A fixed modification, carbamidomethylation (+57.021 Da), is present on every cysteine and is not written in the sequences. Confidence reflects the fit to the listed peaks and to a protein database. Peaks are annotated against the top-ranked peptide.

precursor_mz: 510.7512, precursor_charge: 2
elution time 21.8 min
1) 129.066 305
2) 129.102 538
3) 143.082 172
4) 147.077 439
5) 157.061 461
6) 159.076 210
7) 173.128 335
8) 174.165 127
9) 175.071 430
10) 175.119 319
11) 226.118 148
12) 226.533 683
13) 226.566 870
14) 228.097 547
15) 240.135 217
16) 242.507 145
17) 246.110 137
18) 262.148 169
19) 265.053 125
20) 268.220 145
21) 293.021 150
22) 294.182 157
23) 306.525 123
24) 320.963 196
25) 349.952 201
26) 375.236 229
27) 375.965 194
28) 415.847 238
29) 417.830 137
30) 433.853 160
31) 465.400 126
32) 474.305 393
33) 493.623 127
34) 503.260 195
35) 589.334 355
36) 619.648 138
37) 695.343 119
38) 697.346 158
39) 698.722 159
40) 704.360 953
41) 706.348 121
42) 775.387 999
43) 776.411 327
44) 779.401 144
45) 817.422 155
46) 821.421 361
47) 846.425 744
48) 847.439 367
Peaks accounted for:
- 143.082: AA internal
- 147.077: a2
- 157.061: b2-H2O
- 159.076: SA internal
- 175.071: b2
- 175.119: y1
- 228.097: b3-H2O
- 246.110: b3
- 262.148: y2
- 375.236: y3
- 474.305: y4
- 589.334: y5
- 704.360: y6
- 775.387: y7
- 846.425: y8
Interpretation: SSAADDVISR
Estimated probability: 99%
PTMs: none | Elemental formula: C40H69N13O18 | Theoretical neutral mass: 1019.4884 Da | Precursor error: -0.5 ppm | Bonds covered: 8 of 9 | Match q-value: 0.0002 | Protein: SRP54-type proteins GTP-binding domain-containing protein (FOMPIDRAFT_1154568, S8ELF9) | Position in protein: 309-318 | Order not fixed by the main ion series: none

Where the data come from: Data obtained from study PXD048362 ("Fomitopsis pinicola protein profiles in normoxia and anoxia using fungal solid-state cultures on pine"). The sample was prepared from Fomitopsis pinicola. Protease: trypsin. Analysis was carried out on Orbitrap Exploris 480.